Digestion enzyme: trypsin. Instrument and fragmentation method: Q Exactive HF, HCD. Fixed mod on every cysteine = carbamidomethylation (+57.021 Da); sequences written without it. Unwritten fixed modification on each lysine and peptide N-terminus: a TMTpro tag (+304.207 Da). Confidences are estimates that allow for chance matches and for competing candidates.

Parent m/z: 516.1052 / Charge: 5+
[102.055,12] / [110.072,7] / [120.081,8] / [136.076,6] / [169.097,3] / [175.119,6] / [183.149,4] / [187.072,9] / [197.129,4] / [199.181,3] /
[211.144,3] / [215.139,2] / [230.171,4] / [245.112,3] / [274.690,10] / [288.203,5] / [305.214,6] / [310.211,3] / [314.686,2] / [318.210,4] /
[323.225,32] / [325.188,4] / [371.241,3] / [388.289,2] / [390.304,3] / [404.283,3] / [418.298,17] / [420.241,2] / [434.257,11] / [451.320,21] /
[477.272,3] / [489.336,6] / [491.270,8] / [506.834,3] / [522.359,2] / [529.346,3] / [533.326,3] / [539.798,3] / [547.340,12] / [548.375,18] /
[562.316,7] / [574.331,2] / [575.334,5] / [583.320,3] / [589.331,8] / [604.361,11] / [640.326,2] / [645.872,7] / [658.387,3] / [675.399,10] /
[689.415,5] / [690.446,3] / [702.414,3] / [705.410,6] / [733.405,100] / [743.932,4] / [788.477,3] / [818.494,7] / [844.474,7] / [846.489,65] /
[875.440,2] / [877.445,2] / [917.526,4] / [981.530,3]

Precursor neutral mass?
2575.490 Da, the result of (m/z minus 1.00728) times 5.

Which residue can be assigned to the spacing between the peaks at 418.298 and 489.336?
gap=71.038; residue=alanine (A); residue mass=71.037

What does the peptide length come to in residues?
18 amino acid residues.

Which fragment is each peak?
y1	451.320
y2	548.375
y2 2+	274.690
b1	418.298
b2	489.336
b5	844.474
b6	981.530
b6 2+	491.270
b7 2+	539.798
b8 2+	589.331
b9 2+	645.872
b10 2+	702.414
b11-H2O 2+	743.932
a1	390.304
internal PVL	310.211
internal PLN	325.188
E immonium	102.055
H immonium	110.072
intact tag	305.214

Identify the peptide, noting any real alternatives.
1) IAPEEHPVLLTEAPLNPK [0.99]

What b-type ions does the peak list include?
b1, b2, b5, b6, b7, b8, b9 and b10.

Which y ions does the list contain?
y1 and y2.